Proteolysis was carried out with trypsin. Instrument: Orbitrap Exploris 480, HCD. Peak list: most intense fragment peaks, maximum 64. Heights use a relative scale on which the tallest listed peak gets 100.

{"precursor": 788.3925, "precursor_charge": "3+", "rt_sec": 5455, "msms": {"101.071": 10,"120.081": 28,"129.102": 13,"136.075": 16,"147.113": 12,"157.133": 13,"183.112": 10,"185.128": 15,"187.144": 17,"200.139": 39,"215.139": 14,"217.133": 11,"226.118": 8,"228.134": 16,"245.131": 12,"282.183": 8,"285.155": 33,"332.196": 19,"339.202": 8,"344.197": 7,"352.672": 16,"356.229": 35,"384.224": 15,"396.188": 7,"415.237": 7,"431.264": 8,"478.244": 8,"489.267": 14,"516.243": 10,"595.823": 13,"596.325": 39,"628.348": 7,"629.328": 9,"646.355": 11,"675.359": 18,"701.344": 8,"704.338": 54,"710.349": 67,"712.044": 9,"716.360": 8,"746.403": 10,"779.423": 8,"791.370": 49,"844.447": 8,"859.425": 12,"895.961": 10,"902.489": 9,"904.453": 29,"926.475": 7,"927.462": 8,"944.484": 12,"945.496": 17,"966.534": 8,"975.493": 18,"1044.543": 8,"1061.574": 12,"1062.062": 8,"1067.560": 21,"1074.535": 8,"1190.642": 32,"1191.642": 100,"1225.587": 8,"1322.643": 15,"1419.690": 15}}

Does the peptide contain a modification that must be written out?
No, none to report.

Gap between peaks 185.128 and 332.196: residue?
Gap: 147.068 | Match: phenylalanine (F) | Residue mass: 147.068

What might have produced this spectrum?
ALFVTNPSNPPSYALSPETMAR
Conf.: 99%

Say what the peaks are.
| m/z | ion |
|---|---|
| 710.349 | y13 2+ |
| 704.338 | y6 |
| 791.370 | y7 |
| 904.453 | y8 |
| 120.081 | immonium F |
| 332.196 | b3 |
| 975.493 | y9 |
| 136.075 | immonium Y |
| 352.672 | y6 2+ |
| 1419.690 | y13 |
| 1322.643 | y12 |
| 185.128 | b2 |
| 157.133 | a2 |
| 944.484 | b9 |
| 646.355 | b6 |
| 516.243 | internal PPSYA |
| 629.328 | b6-NH3 |
| 1225.587 | y11 |
| 927.462 | b9-NH3 |
| 431.264 | b4 |
| 701.344 | y13-H2O 2+ |
| 478.244 | y4 |
| 628.348 | b6-H2O |
| 926.475 | b9-H2O |
| 396.188 | y7 2+ |

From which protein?
Bifunctional aspartate aminotransferase and L-aspartate beta-decarboxylase (asD, A0A6N2SXU5, Bacteroides intestinalis), residues 256 to 277; the same sequence is also encoded elsewhere (other genes: 3).